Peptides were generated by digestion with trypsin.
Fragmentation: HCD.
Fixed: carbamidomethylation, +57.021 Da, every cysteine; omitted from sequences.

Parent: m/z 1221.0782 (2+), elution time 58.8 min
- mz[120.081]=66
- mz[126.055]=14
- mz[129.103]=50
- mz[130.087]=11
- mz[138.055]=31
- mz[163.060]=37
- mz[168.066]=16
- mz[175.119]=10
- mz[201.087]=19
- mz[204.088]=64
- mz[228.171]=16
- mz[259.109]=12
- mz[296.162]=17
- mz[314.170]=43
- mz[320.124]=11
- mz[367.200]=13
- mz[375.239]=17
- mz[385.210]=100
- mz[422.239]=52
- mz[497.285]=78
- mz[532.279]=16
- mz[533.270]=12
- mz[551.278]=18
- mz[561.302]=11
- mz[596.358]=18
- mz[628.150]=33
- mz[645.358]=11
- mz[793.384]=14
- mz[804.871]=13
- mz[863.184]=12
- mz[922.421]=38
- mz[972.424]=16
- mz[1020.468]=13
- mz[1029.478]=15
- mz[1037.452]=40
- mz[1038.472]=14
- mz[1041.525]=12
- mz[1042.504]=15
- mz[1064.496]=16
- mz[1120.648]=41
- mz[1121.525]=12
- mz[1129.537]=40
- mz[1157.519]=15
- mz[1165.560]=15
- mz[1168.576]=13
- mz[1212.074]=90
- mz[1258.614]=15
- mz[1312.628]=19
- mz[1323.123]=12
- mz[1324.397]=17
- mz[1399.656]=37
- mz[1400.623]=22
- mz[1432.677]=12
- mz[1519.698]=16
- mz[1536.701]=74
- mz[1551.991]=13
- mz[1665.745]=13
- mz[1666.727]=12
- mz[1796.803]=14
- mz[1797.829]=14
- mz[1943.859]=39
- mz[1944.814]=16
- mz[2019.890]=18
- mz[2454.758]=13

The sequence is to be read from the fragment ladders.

A precursor at m/z 1221.0782 with charge 2+ means a neutral mass of 2440.142 Da.

y ions, from the C-terminus, starting at water plus a proton (19.018):
y 422.239: +403.221 = an unread stretch
y 551.278: +129.039 = E
y 793.384: +242.106 = a gap (could be N + Q, in either order)
y 922.421: +129.037 = E
y 1037.452: +115.031 = D
y 1165.560: +128.108 = K
y 1312.628: +147.068 = F
y 1399.656: +87.028 = S
y 1536.701: +137.045 = H
y 1665.745: +129.044 = E
y 1796.803: +131.058 = M
y 1943.859: +147.056 = F
Step from the last y ion to MH+: 497.29 = an unread stretch

b ions in order from the N-terminus, measured from a proton (1.007):
b2 201.087: +200.080 = a gap (could be A + E, in either order)
b3 314.170: +113.083 = L/I
b4 385.210: +71.040 = A
b6 645.358: +260.148 = a gap (could be F + L/I, in either order)
b 1042.504: +397.146 = an unread stretch
b 1129.537: +87.033 = S

The complement of y 1943.859 lies 113.09 from b 385.210: L/I

That gives (200.080 Da)LALFMEHSFKDE(242.106 Da)E(403.221 Da); these steps do not settle the rest. Leu and Ile weigh the same, so both are written L.

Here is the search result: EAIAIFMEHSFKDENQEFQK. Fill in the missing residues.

EA weighs 200.080, for the gap of 200.080.
NQ weighs 242.102, for the gap of 242.106.
FQK weighs 403.222, for the gap of 403.221.
The whole peptide comes to 2440.137 Da, against 2440.142 measured.

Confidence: 99%
Peaks accounted for: {"422.24": "y_3", "551.28": "y_4", "793.38": "y_6", "922.42": "y_7", "1037.45": "y_8", "1165.56": "y_9", "1312.63": "y_10", "1399.66": "y_11", "1536.70": "y_12", "1665.75": "y_13", "1796.80": "y_14", "1943.86": "y_15", "972.42": "y_15 2+", "1064.50": "y_17 2+", "201.09": "b_2", "314.17": "b_3", "385.21": "b_4", "645.36": "b_6", "1042.50": "b_9", "1129.54": "b_10", "1519.70": "b_13", "2019.89": "b_17", "129.10": "y_1-H2O", "130.09": "y_1-NH3", "533.27": "y_4-H2O", "1020.47": "y_16-NH3 2+", "296.16": "b_3-H2O", "367.20": "b_4-H2O", "1258.61": "b_11-H2O", "1212.07": "parent-H2O 2+", "120.08": "imm. F"}